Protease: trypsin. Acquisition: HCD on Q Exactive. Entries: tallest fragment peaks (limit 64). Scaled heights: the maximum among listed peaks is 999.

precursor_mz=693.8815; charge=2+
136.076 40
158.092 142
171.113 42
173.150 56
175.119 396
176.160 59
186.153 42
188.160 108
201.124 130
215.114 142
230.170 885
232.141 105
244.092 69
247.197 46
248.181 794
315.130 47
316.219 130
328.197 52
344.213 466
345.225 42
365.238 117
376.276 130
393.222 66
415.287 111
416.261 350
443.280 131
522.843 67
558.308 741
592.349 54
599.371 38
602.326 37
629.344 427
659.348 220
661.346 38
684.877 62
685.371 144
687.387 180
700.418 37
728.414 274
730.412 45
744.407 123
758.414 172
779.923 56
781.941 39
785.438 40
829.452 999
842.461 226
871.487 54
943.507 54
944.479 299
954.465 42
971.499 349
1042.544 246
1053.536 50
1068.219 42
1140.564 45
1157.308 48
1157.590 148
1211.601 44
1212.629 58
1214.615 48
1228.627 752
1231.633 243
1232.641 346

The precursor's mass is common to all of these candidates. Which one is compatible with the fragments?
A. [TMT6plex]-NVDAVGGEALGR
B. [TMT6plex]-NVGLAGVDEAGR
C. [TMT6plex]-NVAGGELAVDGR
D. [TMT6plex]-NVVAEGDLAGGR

Option: A; peptide: [TMT6plex]-NVDAVGGEALGR. Compare the matched b and y ions: 18 for A, 6 for B, 6 for C and 6 for D.

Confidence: 0.99
Marked peaks:
y9 829.452
whole tag 230.170
b3 558.308
b1 344.213
b4 629.344
y1 175.119
y4 416.261
b8 971.499
y10 944.479
b5 728.414
b9 1042.544
b7 842.461
y7 659.348
y8 758.414
precursor-NH3^2 685.371
y1-NH3 158.092
y2-NH3 215.114
b2 443.280
a1 316.219
a2 415.287
y2 232.141
int(GGE) 244.092
precursor-H2O^2 684.877
a8 943.507
y3-NH3 328.197
int(GGEA) 315.130
y3 345.225
int(AV) 171.113
b8-NH3 954.465
b6 785.438
a5 700.418
y6 602.326